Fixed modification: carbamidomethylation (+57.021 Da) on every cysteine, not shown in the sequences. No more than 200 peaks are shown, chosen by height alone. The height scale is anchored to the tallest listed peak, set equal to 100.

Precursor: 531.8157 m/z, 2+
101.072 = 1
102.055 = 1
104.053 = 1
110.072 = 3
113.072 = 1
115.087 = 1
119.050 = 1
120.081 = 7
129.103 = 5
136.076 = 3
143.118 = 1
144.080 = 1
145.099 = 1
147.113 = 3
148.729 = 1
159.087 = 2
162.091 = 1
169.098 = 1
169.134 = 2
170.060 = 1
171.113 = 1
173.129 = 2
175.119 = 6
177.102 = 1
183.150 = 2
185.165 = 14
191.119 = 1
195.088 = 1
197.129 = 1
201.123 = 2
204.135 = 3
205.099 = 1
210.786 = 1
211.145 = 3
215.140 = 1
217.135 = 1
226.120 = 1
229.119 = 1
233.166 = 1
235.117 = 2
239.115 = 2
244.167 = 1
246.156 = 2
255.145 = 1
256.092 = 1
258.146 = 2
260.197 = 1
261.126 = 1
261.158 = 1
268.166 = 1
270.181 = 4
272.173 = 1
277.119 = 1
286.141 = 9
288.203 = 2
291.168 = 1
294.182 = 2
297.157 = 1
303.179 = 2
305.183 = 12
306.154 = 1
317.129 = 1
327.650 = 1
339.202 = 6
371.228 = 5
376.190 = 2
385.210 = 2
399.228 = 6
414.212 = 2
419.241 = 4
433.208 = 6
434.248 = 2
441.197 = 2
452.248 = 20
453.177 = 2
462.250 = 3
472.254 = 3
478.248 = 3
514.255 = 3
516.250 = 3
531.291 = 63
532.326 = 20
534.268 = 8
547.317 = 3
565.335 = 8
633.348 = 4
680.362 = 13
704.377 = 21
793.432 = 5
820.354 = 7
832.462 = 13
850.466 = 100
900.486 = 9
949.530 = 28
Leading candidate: IVGLDIFTGK
ID confidence: more likely than not, 75%
Could also be: LVGIDIFTGK - less likely, 25%
The sequence fits with Ile and with Leu.
Observed mass: 1061.617 Da
Labelled peaks for the leading candidate: y8 (850.466); y9 (949.530); y4 (452.248); a2 (185.165); y8-H2O (832.462); y6 (680.362); y3 (305.183); internal GLD (286.141); y5 (565.335); imm F (120.081); y7 (793.432); y1-H2O (129.103); b3 (270.181); y5-H2O (547.317); y1 (147.113); y2 (204.135); internal LD-CO (201.123); internal DIF (376.190); y4-H2O (434.248); internal VGLD (385.210); internal GL-CO (143.118); internal IF (261.158); internal IF-CO (233.166); internal LD (229.119); internal GL (171.113)

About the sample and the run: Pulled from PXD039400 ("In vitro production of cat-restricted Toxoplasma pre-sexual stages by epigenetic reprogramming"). Species listed for the study: Homo sapiens and Toxoplasma gondii RH. Digest: trypsin. Data acquired on Q Exactive HF.